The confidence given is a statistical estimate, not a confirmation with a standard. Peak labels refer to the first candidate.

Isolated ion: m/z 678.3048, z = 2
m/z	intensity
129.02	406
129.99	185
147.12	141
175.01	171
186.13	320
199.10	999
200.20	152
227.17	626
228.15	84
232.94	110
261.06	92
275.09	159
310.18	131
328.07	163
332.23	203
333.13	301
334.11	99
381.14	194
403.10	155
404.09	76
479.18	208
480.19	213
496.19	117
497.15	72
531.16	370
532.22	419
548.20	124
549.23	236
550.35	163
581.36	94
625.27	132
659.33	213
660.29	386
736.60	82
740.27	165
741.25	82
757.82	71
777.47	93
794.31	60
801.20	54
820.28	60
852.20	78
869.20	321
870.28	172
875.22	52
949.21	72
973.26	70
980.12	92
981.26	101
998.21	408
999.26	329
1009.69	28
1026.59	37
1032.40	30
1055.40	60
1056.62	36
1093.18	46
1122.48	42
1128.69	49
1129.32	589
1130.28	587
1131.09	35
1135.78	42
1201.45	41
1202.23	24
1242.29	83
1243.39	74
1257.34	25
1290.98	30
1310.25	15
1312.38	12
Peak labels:
m/z 147.12: y1
m/z 310.18: y2
m/z 381.14: y3
m/z 496.19: y4
m/z 625.27: y5
m/z 740.27: y6
m/z 869.20: y7
m/z 998.21: y8
m/z 1129.32: y9
m/z 1242.29: y10
m/z 227.17: b2
m/z 129.02: y1-H2O
m/z 479.18: y4-NH3
m/z 852.20: y7-NH3
m/z 981.26: y8-NH3
m/z 199.10: a2
m/z 741.25: y6 isotope
m/z 870.28: y7 isotope
m/z 999.26: y8 isotope
m/z 1243.39: y10 isotope
Leading candidate: LLMEEDEDAYK [0.99]
Chemical formula: C58H90N12O23S
Share of listed intensity explained: 46%
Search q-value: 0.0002
Observed mass: 1354.595 Da

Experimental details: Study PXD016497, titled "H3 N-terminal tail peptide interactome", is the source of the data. Organism: Xenopus laevis. Conditions of this sample: material: egg extract; extract: biotinylated H3.3 N-terminal tail peptide pull-down, streptavidin beads. Enzyme: trypsin. Spectra from Orbitrap Fusion, fragmentation method HCD. MS2 resolution: low (0.5 m/z tolerance).